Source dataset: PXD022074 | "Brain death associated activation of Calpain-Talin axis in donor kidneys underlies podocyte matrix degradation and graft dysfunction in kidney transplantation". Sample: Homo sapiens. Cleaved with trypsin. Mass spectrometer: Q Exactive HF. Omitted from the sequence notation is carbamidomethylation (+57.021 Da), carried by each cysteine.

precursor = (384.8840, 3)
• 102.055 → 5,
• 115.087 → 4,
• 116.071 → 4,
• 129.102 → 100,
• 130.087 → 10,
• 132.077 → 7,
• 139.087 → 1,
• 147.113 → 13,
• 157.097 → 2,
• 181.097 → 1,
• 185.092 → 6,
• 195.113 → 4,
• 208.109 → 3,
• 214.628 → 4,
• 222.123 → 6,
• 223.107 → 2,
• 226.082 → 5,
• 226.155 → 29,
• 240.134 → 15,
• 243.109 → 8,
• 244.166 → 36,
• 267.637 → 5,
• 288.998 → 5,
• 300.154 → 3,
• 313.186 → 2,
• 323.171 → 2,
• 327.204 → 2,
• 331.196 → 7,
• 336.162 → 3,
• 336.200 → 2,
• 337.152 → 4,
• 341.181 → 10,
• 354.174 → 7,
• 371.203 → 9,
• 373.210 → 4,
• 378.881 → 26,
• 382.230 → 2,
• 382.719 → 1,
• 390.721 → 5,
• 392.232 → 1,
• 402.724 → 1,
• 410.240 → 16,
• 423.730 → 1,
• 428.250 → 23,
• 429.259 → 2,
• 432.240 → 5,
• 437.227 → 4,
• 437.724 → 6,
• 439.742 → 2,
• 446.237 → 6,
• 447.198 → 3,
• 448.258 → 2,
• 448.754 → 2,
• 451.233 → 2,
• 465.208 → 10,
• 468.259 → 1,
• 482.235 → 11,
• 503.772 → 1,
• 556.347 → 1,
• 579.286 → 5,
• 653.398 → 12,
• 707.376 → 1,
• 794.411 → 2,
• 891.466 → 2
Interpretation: EKNQPKPSPK (prob. 99%)
Theoretical neutral mass: 1151.6299 Da
Precursor error: +0.3 ppm
Explained intensity: 76%
From protein: Alpha-2-macroglobulin receptor-associated protein (LRPAP1, P30533)
Location: 38-47
Organism: Homo sapiens
Observed mass: 1151.630 Da
Peak annotations:
  102.06 a(1)
  129.10 y(1)-H2O
  130.09 y(1)-NH3
  147.11 y(1)
  157.10 y(3)-H2O^2+
  185.09 internal-PS
  214.63 y(4)^2+
  226.16 y(2)-H2O
  240.13 b(2)-H2O
  243.11 internal-NQ
  244.17 y(2)
  313.19 y(3)-H2O
  327.20 y(6)^2+
  331.20 y(3)
  354.17 b(3)-H2O
  371.20 internal-KNQ
  378.88 precursor-H2O^3+
  382.23 y(7)-H2O^2+
  382.72 y(7)-NH3^2+
  402.72 b(7)-H2O^2+
  410.24 y(4)-H2O
  428.25 y(4)
  439.74 y(8)-NH3^2+
  446.24 b(8)-H2O^2+
  448.26 y(8)^2+
  468.26 internal-KNQP
  482.24 b(4)-H2O
  503.77 b(9)^2+
  556.35 y(5)
  579.29 b(5)-H2O
  653.40 y(6)
  707.38 b(6)-H2O
  891.47 b(8)-H2O